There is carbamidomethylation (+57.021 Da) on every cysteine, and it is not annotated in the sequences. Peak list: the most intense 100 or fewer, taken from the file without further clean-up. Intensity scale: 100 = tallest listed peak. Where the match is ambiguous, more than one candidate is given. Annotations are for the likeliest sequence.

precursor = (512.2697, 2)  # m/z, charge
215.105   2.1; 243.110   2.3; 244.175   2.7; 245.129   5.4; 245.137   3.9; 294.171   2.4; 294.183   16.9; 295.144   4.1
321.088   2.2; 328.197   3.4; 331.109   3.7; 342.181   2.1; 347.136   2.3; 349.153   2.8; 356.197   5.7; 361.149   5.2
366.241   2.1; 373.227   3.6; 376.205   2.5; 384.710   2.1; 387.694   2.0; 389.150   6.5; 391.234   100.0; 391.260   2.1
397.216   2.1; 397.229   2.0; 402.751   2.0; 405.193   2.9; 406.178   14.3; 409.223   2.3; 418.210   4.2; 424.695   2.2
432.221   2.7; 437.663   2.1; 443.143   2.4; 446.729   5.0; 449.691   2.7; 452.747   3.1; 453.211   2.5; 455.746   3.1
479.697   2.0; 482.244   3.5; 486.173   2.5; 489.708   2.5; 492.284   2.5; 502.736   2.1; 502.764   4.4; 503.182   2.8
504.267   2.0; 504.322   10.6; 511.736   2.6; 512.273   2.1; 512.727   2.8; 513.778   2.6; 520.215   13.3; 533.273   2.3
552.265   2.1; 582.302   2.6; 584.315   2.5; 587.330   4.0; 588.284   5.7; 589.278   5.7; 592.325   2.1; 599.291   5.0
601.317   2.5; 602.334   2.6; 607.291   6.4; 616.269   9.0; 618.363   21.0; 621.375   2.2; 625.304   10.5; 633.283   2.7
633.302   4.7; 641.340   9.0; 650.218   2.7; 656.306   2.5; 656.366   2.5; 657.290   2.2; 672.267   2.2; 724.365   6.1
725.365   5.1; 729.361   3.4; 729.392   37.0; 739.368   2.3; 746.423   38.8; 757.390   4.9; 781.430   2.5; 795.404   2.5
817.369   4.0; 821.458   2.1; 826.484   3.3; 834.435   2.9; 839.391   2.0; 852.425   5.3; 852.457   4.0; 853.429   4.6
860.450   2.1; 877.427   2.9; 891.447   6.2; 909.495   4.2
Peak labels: 294.18 is y2 +FK; 391.23 is y3 +P; 504.32 is y4 +I; 618.36 is y5 +N; 746.42 is y6 +Q; 909.50 is y7 +Y; 406.18 is b4; 520.22 is b5 +N; 633.30 is b6 +I; 877.43 is b8 +PF; 373.23 is y3-H2O; 729.39 is y6-NH3; 446.73 is y7-NH3++; 389.15 is b4-NH3; 503.18 is b5-NH3; 616.27 is b6-NH3; 512.27 is parent++; 243.11 is internal QN; 245.13 is internal PF; 349.15 is internal GYQ; 356.20 is internal QNI
Proposed peptides:
* GGYQNIPFK	0.99
Molecular formula: C48H70N12O13; Precursor error: +6.2 ppm; Share of listed intensity explained: 55%; Bonds covered: 7 of 8; Measured neutral mass: 1022.525 Da

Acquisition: Enzyme: trypsin. Instrument | timsTOF Pro.